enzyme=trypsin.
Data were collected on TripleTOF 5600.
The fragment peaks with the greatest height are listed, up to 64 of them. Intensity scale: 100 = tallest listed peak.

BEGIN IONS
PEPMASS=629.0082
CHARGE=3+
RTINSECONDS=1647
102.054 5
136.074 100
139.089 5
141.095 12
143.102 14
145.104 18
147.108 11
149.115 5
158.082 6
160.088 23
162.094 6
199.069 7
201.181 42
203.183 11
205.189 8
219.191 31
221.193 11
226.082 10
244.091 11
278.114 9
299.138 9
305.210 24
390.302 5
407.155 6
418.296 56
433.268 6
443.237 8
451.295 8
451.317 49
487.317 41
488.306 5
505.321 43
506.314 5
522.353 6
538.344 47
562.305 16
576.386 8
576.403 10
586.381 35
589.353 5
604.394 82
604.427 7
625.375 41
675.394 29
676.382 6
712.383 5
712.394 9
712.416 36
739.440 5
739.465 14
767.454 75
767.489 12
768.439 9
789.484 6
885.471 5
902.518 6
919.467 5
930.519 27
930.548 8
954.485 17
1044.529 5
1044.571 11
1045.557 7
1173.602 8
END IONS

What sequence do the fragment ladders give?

The neutral mass of the precursor (m/z 629.0082, 3+) is 1884.003 Da.

y ladder, starting at 19.018 for water plus a proton, read from the C-terminus:
y1 451.317: +432.299 = K(+304.21)
y2 538.344: +87.027 = S
y3 625.375: +87.031 = S
y4 712.416: +87.041 = S
Mass difference, last y ion to MH+: 1172.59 = an unread stretch

Take a proton (1.007) as the start and read the b series from the N-terminus:
b1 418.296: +417.289 = L/I with the terminal +304.21
b2 505.321: +87.025 = S
b3 604.394: +99.073 = V
b4 767.454: +163.060 = Y
b5 930.519: +163.065 = Y
b6 1044.571: +114.052 = N
b7 1173.602: +129.031 = E

Match = [iTRAQ8plex]-ISVYYNESSSK[iTRAQ8plex], mass (calc.) = 1884.009 Da. The ladders do not distinguish L from I.

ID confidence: 99%
Fragment ions: [(102.054, "immonium E"), (136.074, "immonium Y"), (226.082, "internal-NE-H2O"), (244.091, "internal-NE"), (278.114, "internal-YN"), (305.210, "cleaved tag"), (390.302, "a1"), (407.155, "internal-YNE"), (418.296, "b1"), (451.317, "y1"), (487.317, "b2-H2O"), (505.321, "b2"), (538.344, "y2"), (576.403, "a3"), (586.381, "b3-H2O"), (604.394, "b3"), (625.375, "y3"), (712.416, "y4"), (739.465, "a4"), (767.454, "b4"), (902.518, "a5"), (930.519, "b5"), (1044.571, "b6"), (1173.602, "b7")]